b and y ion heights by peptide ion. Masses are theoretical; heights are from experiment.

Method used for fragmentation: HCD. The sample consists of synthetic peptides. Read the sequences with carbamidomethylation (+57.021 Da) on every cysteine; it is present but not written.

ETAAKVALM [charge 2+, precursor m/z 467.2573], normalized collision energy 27
[150.058,100] "y1+" | [231.098,12] "b2+"
[263.142,19] "y2+" | [561.343,10] "y5+"
[632.380,13] "y6+" | [671.372,12] "b7+"
[703.417,23] "y7+" | [784.456,10] "b8+"

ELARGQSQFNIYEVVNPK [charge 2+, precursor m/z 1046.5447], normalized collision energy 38
[147.113,22] "y1+" | [243.134,5] "b2+"
[244.166,100] "y2+" | [358.208,24] "y3+"
[457.277,9] "y4+" | [470.272,6] "b4+"
[509.259,5] "b9++" | [527.294,1] "b5+"
[556.345,4] "y5+" | [566.281,17] "b10++"
[622.823,21] "b11++" | [655.352,9] "b6+"
[685.388,1] "y6+" | [704.354,3] "b12++"
[742.384,4] "b7+" | [768.876,1] "b13++"
[848.451,1] "y7+" | [870.443,14] "b8+"
[1017.511,9] "b9+" | [1131.554,22] "b10+"
[1244.638,14] "b11+" | [1407.702,3] "b12+"
[1536.744,13] "b13+" | [1635.812,2] "b14+"
[1848.924,1] "b16+"

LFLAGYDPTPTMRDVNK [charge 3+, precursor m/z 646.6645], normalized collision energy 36
[147.113,8] "y1+" | [261.156,100] "y2+"
[261.160,100] "b2+" | [360.224,4] "y3+"
[374.244,17] "b3+" | [480.750,34] "y8++"
[531.274,10] "y9++" | [579.800,31] "y10++"
[637.314,7] "y11++" | [747.356,7] "y13++"
[782.875,10] "y14++" | [839.417,22] "y15++"
[839.419,22] "b15++" | [863.440,4] "y7+"
[960.493,92] "y8+" | [1061.541,13] "y9+"
[1158.594,64] "y10+" | [1273.620,9] "y11+"

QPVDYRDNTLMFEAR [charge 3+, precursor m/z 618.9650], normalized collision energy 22
[175.119,7] "y1+" | [246.156,17] "y2+"
[261.637,5] "y4++" | [327.157,12] "y5++"
[375.199,10] "y3+" | [383.699,5] "y6++"
[522.267,57] "y4+" | [626.809,14] "y10++"
[653.308,100] "y5+" | [708.340,25] "y11++"
[765.854,23] "y12++" | [815.388,14] "y13++"
[863.914,3] "y14++" | [867.439,3] "y7+"

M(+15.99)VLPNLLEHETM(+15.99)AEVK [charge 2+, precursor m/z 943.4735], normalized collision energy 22
[147.113,7] "y1+" | [246.181,25] "y2+"
[247.111,32] "b2+" | [360.195,73] "b3+"
[446.261,7] "y4+" | [571.291,4] "b5+"
[684.375,13] "b6+" | [694.344,9] "y6+"
[756.365,6] "b13++" | [763.880,100] "y13++"
[797.459,9] "b7+" | [820.422,49] "y14++"
[823.387,6] "y7+" | [870.421,23] "b15++"
[960.445,17] "y8+" | [1063.560,4] "b9+"
[1089.488,11] "y9+" | [1192.603,5] "b10+"
[1202.572,13] "y10+" | [1293.651,3] "b11+"
[1526.752,64] "y13+" | [1640.766,13] "b14+"

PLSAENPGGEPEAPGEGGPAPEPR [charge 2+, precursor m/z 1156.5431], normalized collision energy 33
[175.119,4] "y1+" | [211.144,24] "b2+"
[272.172,52] "y2+" | [298.176,32] "b3+"
[369.213,15] "b4+" | [498.256,71] "b5+"
[498.267,71] "y4+" | [567.781,1] "y12++"
[569.304,2] "y5+" | [612.299,40] "b6+"
[666.357,10] "y6+" | [680.828,4] "y14++"
[709.352,6] "b7+" | [723.378,7] "y7+"
[766.373,3] "b8+" | [780.400,28] "y8+"
[823.394,4] "b9+" | [850.897,12] "y18++"
[909.442,4] "y9+" | [952.437,17] "b10+"
[966.464,5] "y10+" | [1063.517,67] "y11+"
[1134.554,24] "y12+" | [1178.532,2] "b12+"
[1249.570,4] "b13+" | [1263.596,4] "y13+"
[1360.649,100] "y14+" | [1489.692,5] "y15+"
[1546.713,11] "y16+" | [1603.735,11] "y17+"
[1700.787,55] "y18+" | [1814.819,6] "b20+"
[1814.830,6] "y19+" | [1943.873,2] "y20+"

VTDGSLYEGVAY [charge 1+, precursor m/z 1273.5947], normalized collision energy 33
[182.081,15] "y1+" | [201.123,57] "b2+"
[253.118,39] "y2+" | [316.150,21] "b3+"
[373.172,100] "b4+" | [409.208,7] "y4+"
[460.204,47] "b5+" | [538.251,9] "y5+"
[573.288,76] "b6+" | [701.314,6] "y6+"
[736.351,32] "b7+" | [865.394,14] "b8+"
[922.415,47] "b9+" | [1021.484,7] "b10+"

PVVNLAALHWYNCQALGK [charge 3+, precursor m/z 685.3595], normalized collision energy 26
[147.113,3] "y1+" | [197.128,54] "b2+"
[204.134,13] "y2+" | [296.197,14] "b3+"
[317.218,6] "y3+" | [388.255,3] "y4+"
[410.240,7] "b4+" | [458.274,15] "b9++"
[516.314,1] "y5+" | [523.324,7] "b5+"
[551.314,5] "b10++" | [570.269,3] "y9++"
[594.361,2] "b6+" | [632.846,2] "b11++"
[638.798,12] "y10++" | [665.398,4] "b7+"
[676.345,4] "y6+" | [689.867,2] "b12++"
[695.340,4] "y11++" | [730.859,8] "y12++"
[766.377,30] "y13++" | [769.882,1] "b13++"
[790.388,8] "y7+" | [822.919,11] "y14++"
[833.912,3] "b14++" | [869.430,5] "b15++"
[879.941,41] "y15++" | [915.541,4] "b9+"
[925.972,1] "b16++" | [929.475,100] "y16++"
[953.451,13] "y8+" | [979.009,19] "y17++"
[1139.530,13] "y9+" | [1276.589,5] "y10+"
[1389.673,1] "y11+" | [1460.710,1] "y12+"

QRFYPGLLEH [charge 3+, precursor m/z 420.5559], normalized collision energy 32
[156.077,100] "y1+" | [256.147,2] "y4++"
[285.119,12] "y2+" | [285.167,12] "b2+"
[333.184,11] "y6++" | [398.203,11] "y3+"
[432.235,21] "b3+" | [511.287,7] "y4+"
[566.301,1] "y9++" | [568.309,22] "y5+"
[595.299,35] "b4+" | [665.362,11] "y6+"
[749.373,9] "b6+" | [862.457,1] "b7+"

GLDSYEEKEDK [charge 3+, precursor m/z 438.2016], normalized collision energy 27
[147.113,7] "y1+" | [171.113,17] "b2+"
[262.140,12] "y2+" | [286.140,2] "b3+"
[324.664,1] "y5++" | [373.172,3] "b4+"
[389.185,1] "y6++" | [391.182,4] "y3+"
[461.711,1] "b8++" | [470.717,21] "y7++"
[514.233,28] "y8++" | [519.277,5] "y4+"
[571.746,100] "y9++" | [628.288,1] "y10++"
[648.320,11] "y5+" | [777.362,17] "y6+"
[794.320,1] "b7+" | [922.415,1] "b8+"
[940.426,8] "y7+" | [1027.458,1] "y8+"

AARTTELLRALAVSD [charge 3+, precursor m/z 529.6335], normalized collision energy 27
[134.045,15] "y1+" | [143.081,1] "b2+"
[221.077,34] "y2+" | [299.183,1] "b3+"
[320.145,1] "y3+" | [391.182,1] "y4+"
[501.278,1] "b5+" | [506.799,1] "b9++"
[542.317,1] "b10++" | [598.859,7] "b11++"
[630.321,1] "b6+" | [634.378,38] "b12++"
[683.912,100] "b13++" | [727.428,31] "b14++"
[731.405,1] "y7+" | [743.405,1] "b7+"
[844.489,1] "y8+"

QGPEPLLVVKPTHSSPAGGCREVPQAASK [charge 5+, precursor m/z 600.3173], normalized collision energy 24
[147.113,10] "y1+" | [186.087,20] "b2+"
[234.145,6] "y2+" | [283.140,4] "b3+"
[305.182,2] "y3+" | [376.219,2] "y4+"
[412.183,3] "b4+" | [466.270,7] "b13+++"
[476.574,74] "y14+++" | [495.280,4] "b14+++"
[505.584,4] "y15+++" | [509.235,3] "b5+"
[524.291,12] "b15+++" | [622.320,11] "b6+"
[630.312,11] "y12++" | [646.315,19] "y19+++"
[665.830,8] "y13++" | [689.013,13] "y20+++"
[714.357,100] "y14++" | [722.036,23] "y21+++"
[755.059,30] "y22+++" | [757.873,14] "y15++"
[785.933,5] "b15++" | [792.753,23] "y23+++"
[801.389,17] "y16++" | [830.448,4] "y24+++"
[862.799,16] "y25+++" | [968.968,5] "y19++"

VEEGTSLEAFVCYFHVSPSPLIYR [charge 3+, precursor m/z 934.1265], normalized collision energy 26
[175.119,6] "y1+" | [229.118,86] "b2+"
[358.161,16] "b3+" | [516.230,7] "b5+"
[584.827,7] "y10++" | [819.909,25] "y13++"
[845.488,27] "y7+" | [869.443,30] "y14++"
[916.426,15] "b9+" | [932.520,62] "y8+"
[942.977,49] "y15++" | [978.495,56] "y16++"
[1031.588,26] "y9+" | [1043.017,100] "y17++"
[1099.559,47] "y18++" | [1143.075,65] "y19++"
[1168.647,23] "y10+" | [1193.599,15] "y20++"
[1222.109,51] "y21++" | [1286.631,38] "y22++"
[1315.716,9] "y11+"

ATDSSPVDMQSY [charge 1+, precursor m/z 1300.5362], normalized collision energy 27
[173.092,1] "b2+" | [182.081,2] "y1+"
[288.119,3] "b3+" | [397.172,6] "y3+"
[462.183,21] "b5+" | [528.212,4] "y4+"
[559.236,6] "b6+" | [643.239,3] "y5+"
[658.304,43] "b7+" | [773.331,26] "b8+"
[839.360,100] "y7+" | [904.372,21] "b9+"
[926.392,12] "y8+" | [1013.424,1] "y9+"
[1032.430,17] "b10+" | [1119.462,10] "b11+"